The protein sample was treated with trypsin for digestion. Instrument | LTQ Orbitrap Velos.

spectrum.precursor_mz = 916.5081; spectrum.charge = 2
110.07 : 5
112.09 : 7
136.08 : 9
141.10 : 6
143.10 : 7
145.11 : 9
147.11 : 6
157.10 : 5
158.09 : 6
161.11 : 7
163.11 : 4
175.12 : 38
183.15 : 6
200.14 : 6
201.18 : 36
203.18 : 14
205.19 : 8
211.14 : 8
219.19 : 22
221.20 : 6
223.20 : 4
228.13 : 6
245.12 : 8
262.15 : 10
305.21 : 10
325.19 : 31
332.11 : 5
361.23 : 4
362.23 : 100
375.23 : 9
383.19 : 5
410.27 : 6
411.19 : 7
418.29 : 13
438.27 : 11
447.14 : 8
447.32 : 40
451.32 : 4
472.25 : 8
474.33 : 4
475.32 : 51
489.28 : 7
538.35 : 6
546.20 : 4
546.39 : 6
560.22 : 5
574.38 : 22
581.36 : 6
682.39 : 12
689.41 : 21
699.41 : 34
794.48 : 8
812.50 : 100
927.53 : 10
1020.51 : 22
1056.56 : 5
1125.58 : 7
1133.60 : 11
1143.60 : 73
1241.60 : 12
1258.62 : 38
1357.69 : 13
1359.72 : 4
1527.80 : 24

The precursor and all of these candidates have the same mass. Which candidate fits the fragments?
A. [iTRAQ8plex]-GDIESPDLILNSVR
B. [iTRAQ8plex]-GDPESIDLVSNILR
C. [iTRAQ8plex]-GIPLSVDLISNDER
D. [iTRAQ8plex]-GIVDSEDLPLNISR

Pick D, [iTRAQ8plex]-GIVDSEDLPLNISR.

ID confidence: high, 99%
Annotation: y(7) 812.50; b(1) 362.23; y(10) 1143.60; b(2) 475.32; a(2) 447.32; y(1) 175.12; y(11) 1258.62; y(6) 699.41; internal PLN 325.19; b(3) 574.38; b(7) 1020.51; b(4) 689.41; y(12) 1357.69; y(6)-NH3 682.39; y(11)-NH3 1241.60; internal LPLN 438.27; b(8) 1133.60; y(2) 262.15; cleaved tag 305.21; y(8) 927.53; y(3) 375.23; y(2)-NH3 245.12; y(4)-NH3 472.25; internal DSED 447.14; internal LP 211.14; imm(R-NH3) 112.09; y(4) 489.28; y(10)-H2O 1125.58; y(1)-NH3 158.09; internal LN 228.13; a(3) 546.39; internal LP-CO 183.15; internal LN-CO 200.14; y(9) 1056.56; internal DSE 332.11